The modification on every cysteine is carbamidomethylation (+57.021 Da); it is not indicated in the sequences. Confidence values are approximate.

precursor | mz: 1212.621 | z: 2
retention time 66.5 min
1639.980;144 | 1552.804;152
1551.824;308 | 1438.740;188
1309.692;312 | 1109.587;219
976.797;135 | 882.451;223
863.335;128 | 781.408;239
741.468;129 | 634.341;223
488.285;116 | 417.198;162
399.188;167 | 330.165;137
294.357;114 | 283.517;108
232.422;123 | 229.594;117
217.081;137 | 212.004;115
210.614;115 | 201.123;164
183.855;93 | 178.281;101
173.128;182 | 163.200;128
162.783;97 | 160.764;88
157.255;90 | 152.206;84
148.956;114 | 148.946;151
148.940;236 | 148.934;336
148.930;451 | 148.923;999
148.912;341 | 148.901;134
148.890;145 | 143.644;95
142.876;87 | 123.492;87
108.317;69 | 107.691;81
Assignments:
- y6, 634.341
- y7, 781.408
- y8, 882.451
- y10, 1109.587
- y12, 1309.692
- y13, 1438.740
- y14, 1551.824
- b2, 201.123
- b4, 417.198
- b4-H2O, 399.188
- a2, 173.128
- internal LSE, 330.165
Best candidate: SLSELDDLLESLNLTFGTDITK [90%]
Mods: none | Intensity explained: 31% | From protein: DNA-directed RNA polymerase subunit alpha (rpoA, A0A2G8I966) | Position in protein: 305-326

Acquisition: The biological material was derived from Prevotella intermedia ATCC 25611 = DSM 20706. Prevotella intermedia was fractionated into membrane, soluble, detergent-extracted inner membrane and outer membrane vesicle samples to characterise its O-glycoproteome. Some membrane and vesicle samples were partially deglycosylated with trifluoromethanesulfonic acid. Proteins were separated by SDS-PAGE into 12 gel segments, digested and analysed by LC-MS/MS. Conditions of this sample: strain: ATCC 25611. Proteolysis: trypsin. Spectra were acquired on Orbitrap Fusion Lumos.